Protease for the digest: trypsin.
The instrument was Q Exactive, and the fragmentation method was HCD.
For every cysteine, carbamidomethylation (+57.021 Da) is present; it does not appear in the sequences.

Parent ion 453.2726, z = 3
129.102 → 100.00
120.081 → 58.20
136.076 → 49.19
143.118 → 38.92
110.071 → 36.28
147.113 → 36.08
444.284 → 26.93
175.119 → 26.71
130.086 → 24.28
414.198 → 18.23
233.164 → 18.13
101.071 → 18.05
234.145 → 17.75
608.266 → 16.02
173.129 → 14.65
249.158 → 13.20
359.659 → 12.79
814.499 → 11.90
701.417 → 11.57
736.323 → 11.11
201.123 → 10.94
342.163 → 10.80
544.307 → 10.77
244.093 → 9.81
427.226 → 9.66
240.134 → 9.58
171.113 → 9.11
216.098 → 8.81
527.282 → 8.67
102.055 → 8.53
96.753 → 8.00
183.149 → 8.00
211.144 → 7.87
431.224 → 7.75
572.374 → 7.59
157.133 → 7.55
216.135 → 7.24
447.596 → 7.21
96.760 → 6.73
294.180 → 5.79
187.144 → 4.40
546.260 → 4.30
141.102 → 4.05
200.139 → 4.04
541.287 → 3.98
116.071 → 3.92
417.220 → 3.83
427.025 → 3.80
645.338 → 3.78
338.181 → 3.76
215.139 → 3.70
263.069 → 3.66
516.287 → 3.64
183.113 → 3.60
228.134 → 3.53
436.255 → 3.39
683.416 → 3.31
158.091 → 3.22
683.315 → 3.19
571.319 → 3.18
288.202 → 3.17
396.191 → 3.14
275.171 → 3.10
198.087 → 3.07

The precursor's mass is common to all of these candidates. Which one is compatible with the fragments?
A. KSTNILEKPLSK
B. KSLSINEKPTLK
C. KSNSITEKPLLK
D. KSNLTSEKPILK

Answer: A
The matched b and y ions number 9 for A, 2 for B, 3 for C and 5 for D.

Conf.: near certain, 99%
Marked peaks:
129.10 → y1-H2O
147.11 → y1
444.28 → y4
130.09 → y1-NH3
414.20 → b4-NH3
234.15 → y2
814.50 → y7
701.42 → y6
544.31 → b5
527.28 → b5-NH3
102.06 → E immonium
431.22 → b4
572.37 → y5
216.14 → b2
447.60 → precursor-NH3(3+)
683.42 → y6-H2O